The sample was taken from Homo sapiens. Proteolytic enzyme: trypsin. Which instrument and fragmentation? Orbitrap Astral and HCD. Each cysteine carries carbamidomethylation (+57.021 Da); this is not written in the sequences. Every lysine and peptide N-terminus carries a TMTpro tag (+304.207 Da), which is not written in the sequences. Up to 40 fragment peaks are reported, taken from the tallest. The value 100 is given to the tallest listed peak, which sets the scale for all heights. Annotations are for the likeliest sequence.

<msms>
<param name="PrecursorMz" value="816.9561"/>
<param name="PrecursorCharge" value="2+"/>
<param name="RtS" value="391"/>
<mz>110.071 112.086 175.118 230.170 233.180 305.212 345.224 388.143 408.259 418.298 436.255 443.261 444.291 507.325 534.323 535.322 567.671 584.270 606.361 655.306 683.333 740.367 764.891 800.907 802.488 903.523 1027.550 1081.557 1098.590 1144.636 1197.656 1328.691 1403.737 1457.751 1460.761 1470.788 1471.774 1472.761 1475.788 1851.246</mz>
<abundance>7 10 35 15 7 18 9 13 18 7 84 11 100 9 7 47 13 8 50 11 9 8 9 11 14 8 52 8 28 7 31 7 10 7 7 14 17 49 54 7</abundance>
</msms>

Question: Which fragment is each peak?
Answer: 112.086 R-NH3 immonium, 175.118 y1, 305.212 intact tag, 345.224 y3, 388.143 TGND internal, 408.259 a1, 436.255 b1, 444.291 y4, 507.325 a2, 535.322 b2, 584.270 PVTGND internal, 606.361 b3, 802.488 b5, 903.523 b6, 1027.550 y10, 1081.557 y11-NH3, 1098.590 y11, 1197.656 y12, 1328.691 b11-NH3

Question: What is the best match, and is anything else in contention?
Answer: {"MVAPVTGNDVGIR": "very strong, 99%"}

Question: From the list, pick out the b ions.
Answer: b1, b2, b3, b5 and b6.

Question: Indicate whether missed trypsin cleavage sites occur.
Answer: There are none.

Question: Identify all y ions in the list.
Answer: y1, y3, y4, y10, y11 and y12.

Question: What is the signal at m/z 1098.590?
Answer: The peak at m/z 1098.590 is assigned to y11, which represents the last 11 residues (APVTGNDVGIR), charge 1+.